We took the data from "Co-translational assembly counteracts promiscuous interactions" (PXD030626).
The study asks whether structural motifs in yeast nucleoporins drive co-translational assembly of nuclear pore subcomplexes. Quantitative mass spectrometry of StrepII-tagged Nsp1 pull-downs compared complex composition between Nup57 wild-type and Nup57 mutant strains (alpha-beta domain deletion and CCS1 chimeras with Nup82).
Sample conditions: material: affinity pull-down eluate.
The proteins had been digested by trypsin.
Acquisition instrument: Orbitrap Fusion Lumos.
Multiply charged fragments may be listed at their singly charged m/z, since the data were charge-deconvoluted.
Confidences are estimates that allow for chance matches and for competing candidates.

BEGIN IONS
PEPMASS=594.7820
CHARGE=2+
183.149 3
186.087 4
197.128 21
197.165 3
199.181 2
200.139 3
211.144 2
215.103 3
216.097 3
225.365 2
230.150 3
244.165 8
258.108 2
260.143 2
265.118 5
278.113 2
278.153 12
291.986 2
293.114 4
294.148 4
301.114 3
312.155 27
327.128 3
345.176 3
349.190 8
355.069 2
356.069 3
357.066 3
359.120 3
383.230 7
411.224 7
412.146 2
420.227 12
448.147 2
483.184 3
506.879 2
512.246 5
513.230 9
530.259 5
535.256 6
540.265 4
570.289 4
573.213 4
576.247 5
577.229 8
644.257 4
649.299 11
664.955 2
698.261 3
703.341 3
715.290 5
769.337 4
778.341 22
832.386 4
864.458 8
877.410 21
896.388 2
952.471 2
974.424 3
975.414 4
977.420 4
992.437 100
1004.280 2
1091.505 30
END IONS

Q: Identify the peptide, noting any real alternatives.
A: PVDVENDAAMK, confident

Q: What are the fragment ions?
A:
y9: 992.437
y10: 1091.505
b3: 312.155
y7: 778.341
y8: 877.410
b2: 197.128
y4: 420.227
y2: 278.153
y6: 649.299
y3: 349.190
b4: 411.224
a4: 383.230
y5: 535.256
b7: 769.337
b5: 540.265
b3-H2O: 294.148
y9-NH3: 975.414
internal VD: 215.103
internal NDA: 301.114
internal END: 359.120
y9-H2O: 974.424
y2-H2O: 260.143
internal DAA: 258.108

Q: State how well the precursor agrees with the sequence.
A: Theoretical m/z = 594.7819, thus error = +0.2 ppm.